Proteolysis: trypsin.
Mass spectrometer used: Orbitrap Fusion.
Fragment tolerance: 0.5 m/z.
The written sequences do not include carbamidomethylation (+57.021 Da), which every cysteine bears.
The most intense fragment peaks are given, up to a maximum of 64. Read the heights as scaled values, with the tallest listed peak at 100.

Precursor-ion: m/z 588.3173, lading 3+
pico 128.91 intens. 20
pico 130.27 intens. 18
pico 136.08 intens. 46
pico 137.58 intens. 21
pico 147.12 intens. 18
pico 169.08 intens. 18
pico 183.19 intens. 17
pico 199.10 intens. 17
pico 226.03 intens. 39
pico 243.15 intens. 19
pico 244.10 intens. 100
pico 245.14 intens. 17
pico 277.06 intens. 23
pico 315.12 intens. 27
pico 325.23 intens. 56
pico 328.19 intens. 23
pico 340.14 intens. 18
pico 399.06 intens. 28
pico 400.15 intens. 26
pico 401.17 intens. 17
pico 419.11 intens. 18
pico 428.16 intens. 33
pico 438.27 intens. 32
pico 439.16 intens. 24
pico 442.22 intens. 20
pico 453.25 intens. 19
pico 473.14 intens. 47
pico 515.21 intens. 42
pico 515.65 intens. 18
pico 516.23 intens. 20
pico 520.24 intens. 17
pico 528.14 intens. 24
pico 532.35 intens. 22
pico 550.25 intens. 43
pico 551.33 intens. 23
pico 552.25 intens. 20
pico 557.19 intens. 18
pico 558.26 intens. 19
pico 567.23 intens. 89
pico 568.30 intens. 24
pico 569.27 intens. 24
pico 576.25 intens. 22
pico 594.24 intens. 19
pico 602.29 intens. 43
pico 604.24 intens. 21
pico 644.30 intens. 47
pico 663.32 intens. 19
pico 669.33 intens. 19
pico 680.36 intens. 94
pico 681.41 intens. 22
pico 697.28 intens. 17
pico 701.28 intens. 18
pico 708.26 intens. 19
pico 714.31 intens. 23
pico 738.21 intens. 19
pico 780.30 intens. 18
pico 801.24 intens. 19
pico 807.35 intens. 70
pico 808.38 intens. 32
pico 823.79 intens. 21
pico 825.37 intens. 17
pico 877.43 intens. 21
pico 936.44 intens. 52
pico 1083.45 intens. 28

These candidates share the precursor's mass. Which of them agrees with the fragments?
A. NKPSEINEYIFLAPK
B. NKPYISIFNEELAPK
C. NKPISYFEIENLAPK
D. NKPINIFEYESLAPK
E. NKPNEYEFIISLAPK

D

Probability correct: 0.99
Explained peaks:
| m/z | ion |
|---|---|
| 147.12 | y(1) |
| 244.10 | y(2) |
| 315.12 | y(3) |
| 428.16 | y(4) |
| 515.21 | y(5) |
| 644.30 | y(6) |
| 807.35 | y(7) |
| 936.44 | y(8) |
| 1083.45 | y(9) |
| 825.37 | y(14)++ |
| 243.15 | b(2) |
| 340.14 | b(3) |
| 453.25 | b(4) |
| 567.23 | b(5) |
| 680.36 | b(6) |
| 663.32 | b(6)-NH3 |
| 226.03 | b(2)-NH3 or y(2)-H2O |
| 550.25 | y(14)+++ or b(5)-NH3 |
| 136.08 | Imm-Y |
| 568.30 | b(5) isotope |
| 681.41 | b(6) isotope |
| 808.38 | y(7) isotope |